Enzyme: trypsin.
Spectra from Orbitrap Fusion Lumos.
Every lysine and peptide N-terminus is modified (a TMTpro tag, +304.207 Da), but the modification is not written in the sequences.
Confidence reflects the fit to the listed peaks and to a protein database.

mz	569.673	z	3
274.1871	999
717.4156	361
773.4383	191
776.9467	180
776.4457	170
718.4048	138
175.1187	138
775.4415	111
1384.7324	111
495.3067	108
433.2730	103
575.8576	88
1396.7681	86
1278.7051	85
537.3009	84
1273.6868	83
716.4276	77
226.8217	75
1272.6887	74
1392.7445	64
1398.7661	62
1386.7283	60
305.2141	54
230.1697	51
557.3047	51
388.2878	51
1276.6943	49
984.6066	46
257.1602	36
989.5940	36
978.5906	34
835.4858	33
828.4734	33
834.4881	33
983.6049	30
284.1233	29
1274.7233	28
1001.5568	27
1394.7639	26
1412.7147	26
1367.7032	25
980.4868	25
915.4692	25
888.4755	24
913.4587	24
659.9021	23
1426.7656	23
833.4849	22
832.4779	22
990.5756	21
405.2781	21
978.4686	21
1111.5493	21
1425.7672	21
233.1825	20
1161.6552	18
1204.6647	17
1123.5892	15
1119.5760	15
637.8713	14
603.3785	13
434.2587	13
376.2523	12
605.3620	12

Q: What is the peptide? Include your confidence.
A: QLGDKPADVR
Posterior probability: 0.99
Could also be: n/a

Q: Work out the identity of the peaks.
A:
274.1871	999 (y2)
717.4156	361 (b8^2)
773.4383	191 (n/a)
776.9467	180 (n/a)
776.4457	170 (n/a)
718.4048	138 (b4)
175.1187	138 (y1)
775.4415	111 (n/a)
1384.7324	111 (n/a)
495.3067	108 (y6^2)
433.2730	103 (b1)
575.8576	88 (b5^2)
1396.7681	86 (n/a)
1278.7051	85 (n/a)
537.3009	84 (n/a)
1273.6868	83 (n/a)
716.4276	77 (int DKPA)
226.8217	75 (n/a)
1272.6887	74 (n/a)
1392.7445	64 (n/a)
1398.7661	62 (n/a)
1386.7283	60 (n/a)
305.2141	54 (tag ion)
230.1697	51 (n/a)
557.3047	51 (y5)
388.2878	51 (n/a)
1276.6943	49 (n/a)
984.6066	46 (n/a)
257.1602	36 (y2-17)
989.5940	36 (n/a)
978.5906	34 (n/a)
835.4858	33 (n/a)
828.4734	33 (n/a)
834.4881	33 (n/a)
983.6049	30 (n/a)
284.1233	29 (int PAD)
1274.7233	28 (n/a)
1001.5568	27 (n/a)
1394.7639	26 (n/a)
1412.7147	26 (n/a)
1367.7032	25 (n/a)
980.4868	25 (n/a)
915.4692	25 (n/a)
888.4755	24 (n/a)
913.4587	24 (n/a)
659.9021	23 (b7^2)
1426.7656	23 (n/a)
833.4849	22 (n/a)
832.4779	22 (n/a)
990.5756	21 (n/a)
405.2781	21 (a1)
978.4686	21 (n/a)
1111.5493	21 (n/a)
1425.7672	21 (n/a)
233.1825	20 (n/a)
1161.6552	18 (y8)
1204.6647	17 (n/a)
1123.5892	15 (n/a)
1119.5760	15 (n/a)
637.8713	14 (y9^2)
603.3785	13 (b3)
434.2587	13 (n/a)
376.2523	12 (n/a)
605.3620	12 (int GDK)

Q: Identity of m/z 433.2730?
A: Peak m/z 433.2730 -> b1: the first residue (Q), charge 1+.

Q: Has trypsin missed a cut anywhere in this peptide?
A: The peptide contains none.

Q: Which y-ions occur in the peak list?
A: y1, y2, y5, y6, y8 and y9.